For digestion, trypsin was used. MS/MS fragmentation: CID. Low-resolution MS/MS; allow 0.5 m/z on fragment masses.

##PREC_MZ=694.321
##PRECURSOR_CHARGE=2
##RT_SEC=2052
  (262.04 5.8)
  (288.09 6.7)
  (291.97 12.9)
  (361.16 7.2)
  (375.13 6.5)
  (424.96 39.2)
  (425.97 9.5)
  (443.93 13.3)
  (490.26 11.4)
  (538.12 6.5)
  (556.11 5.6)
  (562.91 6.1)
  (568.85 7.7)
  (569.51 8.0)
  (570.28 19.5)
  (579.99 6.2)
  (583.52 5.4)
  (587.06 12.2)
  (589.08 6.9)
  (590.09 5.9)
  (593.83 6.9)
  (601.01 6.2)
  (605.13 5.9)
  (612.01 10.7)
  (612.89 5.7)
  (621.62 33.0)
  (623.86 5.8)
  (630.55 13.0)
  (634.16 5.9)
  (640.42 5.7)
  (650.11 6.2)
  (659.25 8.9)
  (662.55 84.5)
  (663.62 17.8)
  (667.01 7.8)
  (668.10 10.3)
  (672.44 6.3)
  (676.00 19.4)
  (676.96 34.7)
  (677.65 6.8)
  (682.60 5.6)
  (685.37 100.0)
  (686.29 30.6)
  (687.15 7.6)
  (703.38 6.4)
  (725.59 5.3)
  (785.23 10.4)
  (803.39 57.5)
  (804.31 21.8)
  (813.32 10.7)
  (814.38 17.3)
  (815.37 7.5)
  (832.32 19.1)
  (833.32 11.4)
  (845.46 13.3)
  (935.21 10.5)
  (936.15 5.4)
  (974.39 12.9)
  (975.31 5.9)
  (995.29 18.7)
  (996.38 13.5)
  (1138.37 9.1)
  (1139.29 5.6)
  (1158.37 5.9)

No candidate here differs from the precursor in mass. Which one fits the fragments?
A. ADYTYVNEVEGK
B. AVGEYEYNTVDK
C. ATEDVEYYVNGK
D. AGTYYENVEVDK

D
Tally of matched b and y ions: 2 for A, 3 for B, 2 for C and 13 for D.

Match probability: 0.99
Annotated peaks:
precursor-H2O++: 685.37
y7: 832.32
y8: 995.29
y7-H2O: 814.38
y8 13C: 996.38
y10++: 630.55
y7 13C: 833.32
y4: 490.26
y11++: 659.25
y3: 361.16
b5-H2O: 538.12
b4-H2O: 375.13
y6: 703.38
y9: 1158.37
y2: 262.04
b5: 556.11